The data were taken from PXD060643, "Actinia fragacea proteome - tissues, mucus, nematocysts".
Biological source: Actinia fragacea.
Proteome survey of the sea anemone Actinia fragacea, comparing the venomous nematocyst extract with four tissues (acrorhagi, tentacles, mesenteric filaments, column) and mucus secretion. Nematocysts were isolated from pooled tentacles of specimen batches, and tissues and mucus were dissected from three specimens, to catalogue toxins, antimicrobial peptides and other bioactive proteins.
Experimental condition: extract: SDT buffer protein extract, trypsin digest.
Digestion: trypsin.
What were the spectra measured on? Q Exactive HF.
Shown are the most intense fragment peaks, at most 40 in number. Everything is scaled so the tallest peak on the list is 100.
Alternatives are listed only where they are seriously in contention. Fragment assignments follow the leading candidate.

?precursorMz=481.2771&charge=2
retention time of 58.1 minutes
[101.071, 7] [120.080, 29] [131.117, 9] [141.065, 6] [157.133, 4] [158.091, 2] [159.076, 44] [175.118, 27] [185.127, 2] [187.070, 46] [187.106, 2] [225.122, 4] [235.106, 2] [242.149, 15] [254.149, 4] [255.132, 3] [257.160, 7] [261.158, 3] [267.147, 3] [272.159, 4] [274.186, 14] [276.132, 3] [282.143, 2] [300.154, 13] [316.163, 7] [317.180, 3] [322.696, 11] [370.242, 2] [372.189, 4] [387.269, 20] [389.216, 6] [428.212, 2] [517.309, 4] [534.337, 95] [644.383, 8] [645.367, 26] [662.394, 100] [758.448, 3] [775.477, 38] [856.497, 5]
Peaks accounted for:
y1+ +R 175.118
y2+ +V 274.186
y3+ +L 387.269
y4+ +F 534.337
y5+ +Q 662.394
y6+ +L 775.477
b2+ +DA 187.070
b3+ +L 300.154
b4+ +Q 428.212
y1-NH3+ 158.091
y2-NH3+ 257.160
y3-NH3+ 370.242
y4-NH3+ 517.309
y5-NH3+ 645.367
y6-NH3+ 758.448
b3-H2O+ 282.143
a2+ 159.076
a3+ 272.159
int(AL-CO) 157.133
int(AL) 185.127
int(LQ) 242.149
int(FL) 261.158
int(QF) 276.132
int(LQF) 389.216
imm. Q 101.071
imm. F 120.080
First choice: DALQFLVR
P(correct): 99%
Monoisotopic mass: 960.5393 Da | Error: +0.4 ppm | Cleavages seen: 6 of 7 | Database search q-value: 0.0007 | Order taken from the database: D1-A2